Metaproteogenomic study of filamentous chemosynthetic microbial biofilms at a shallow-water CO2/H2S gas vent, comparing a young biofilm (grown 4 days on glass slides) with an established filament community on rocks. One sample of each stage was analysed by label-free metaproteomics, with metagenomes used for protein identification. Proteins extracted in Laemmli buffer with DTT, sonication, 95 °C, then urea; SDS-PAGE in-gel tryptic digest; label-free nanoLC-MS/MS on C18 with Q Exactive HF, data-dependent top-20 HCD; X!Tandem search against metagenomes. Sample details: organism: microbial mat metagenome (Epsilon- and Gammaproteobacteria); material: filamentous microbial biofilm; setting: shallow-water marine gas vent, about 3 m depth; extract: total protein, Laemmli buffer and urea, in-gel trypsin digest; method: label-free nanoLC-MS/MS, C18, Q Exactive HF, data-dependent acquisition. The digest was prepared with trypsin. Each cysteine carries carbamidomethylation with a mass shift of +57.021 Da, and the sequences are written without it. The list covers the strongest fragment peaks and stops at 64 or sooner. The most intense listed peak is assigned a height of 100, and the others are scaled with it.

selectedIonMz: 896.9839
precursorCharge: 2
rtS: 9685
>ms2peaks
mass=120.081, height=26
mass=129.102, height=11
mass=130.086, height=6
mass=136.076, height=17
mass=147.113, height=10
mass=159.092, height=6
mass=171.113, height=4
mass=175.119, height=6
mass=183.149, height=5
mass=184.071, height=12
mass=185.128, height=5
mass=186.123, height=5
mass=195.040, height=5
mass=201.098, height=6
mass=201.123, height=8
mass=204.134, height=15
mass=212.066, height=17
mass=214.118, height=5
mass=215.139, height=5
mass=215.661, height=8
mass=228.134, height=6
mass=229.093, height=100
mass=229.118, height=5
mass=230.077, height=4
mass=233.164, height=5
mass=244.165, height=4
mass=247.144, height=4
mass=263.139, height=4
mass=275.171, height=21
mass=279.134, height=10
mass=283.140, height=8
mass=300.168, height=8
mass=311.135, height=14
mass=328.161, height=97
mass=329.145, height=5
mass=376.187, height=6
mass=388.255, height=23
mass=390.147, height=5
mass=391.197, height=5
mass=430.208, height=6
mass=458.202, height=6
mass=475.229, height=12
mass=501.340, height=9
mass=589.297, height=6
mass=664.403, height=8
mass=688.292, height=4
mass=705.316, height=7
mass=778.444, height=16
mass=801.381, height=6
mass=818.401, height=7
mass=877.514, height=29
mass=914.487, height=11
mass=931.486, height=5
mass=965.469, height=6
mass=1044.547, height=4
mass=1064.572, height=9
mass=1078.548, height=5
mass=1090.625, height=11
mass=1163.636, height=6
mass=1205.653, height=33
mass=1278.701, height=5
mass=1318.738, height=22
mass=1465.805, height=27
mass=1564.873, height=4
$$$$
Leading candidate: NNVFIDNVVNYIIAGK (confident)
Modifications: none
Calculated mass: 1791.9519 Da
Error: +0.7 ppm
Bonds covered: 13 of 15
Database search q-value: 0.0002
Neutral mass: 1791.953 Da
Explained peaks:
mz,ion
147.113,y1 +K
204.134,y2 +G
275.171,y3 +A
388.255,y4 +I
501.340,y5 +I
664.403,y6 +Y
778.444,y7 +N
877.514,y8 +V
1090.625,y10 +NV
1205.653,y11 +D
1318.738,y12 +I
1465.805,y13 +F
1564.873,y14 +V
229.093,b2 +NN
328.161,b3 +V
475.229,b4 +F
129.102,y1-18
130.086,y1-17
186.123,y2-18
212.066,b2-17
311.135,b3-17
458.202,b4-17
201.098,a2
300.168,a3
185.128,int(IA)
201.123,int(ID-28)
214.118,int(NV)
229.118,int(ID)
230.077,int(DN)
247.144,int(VF)
329.145,int(DNV)
376.187,int(FID)
391.197,int(NYI)
120.081,Imm-F
136.076,Imm-Y